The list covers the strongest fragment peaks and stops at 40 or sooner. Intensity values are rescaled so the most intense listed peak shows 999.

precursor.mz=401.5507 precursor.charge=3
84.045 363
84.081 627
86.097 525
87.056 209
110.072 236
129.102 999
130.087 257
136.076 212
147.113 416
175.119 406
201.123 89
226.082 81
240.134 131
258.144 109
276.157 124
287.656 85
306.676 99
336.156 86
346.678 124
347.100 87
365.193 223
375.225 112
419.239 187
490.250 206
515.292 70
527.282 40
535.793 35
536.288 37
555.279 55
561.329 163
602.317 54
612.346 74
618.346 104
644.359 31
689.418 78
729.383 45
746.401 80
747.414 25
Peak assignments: 147.113 y1, 276.157 y2, 375.225 y3, 490.250 y4, 618.346 y5, 746.401 y6, 129.102 y1-H2O, 130.087 y1-NH3, 258.144 y2-H2O, 729.383 y6-NH3, 365.193 y6-NH3++, 535.793 y9-H2O++, 536.288 y9-NH3++, 226.082 b2-NH3, 87.056 a1, 84.045 immonium E-H2O, 84.081 immonium K-NH3, 86.097 immonium L/I
Sequence: NQTLQKDVEK
Posterior probability: 99%
PTMs: none
Molecular formula: C50H87N15O19
Precursor mass error: +0.0 ppm
Explained intensity: 66%
Bond coverage: 6 of 9
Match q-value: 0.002
Source protein: Uveal autoantigen with coiled-coil domains and ankyrin repeats (Uaca, Q8CGB3)
Measured neutral mass: 1201.630 Da

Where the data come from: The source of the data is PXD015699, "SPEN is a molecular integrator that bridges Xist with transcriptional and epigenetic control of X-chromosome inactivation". Taxonomy: Mus musculus. Conditions of this sample: material: nuclear extract; extract: GFP-trap immunoprecipitate. Proteins were proteolysed with trypsin. Mass spectrometer: Q Exactive HF-X. Fragmentation method: HCD.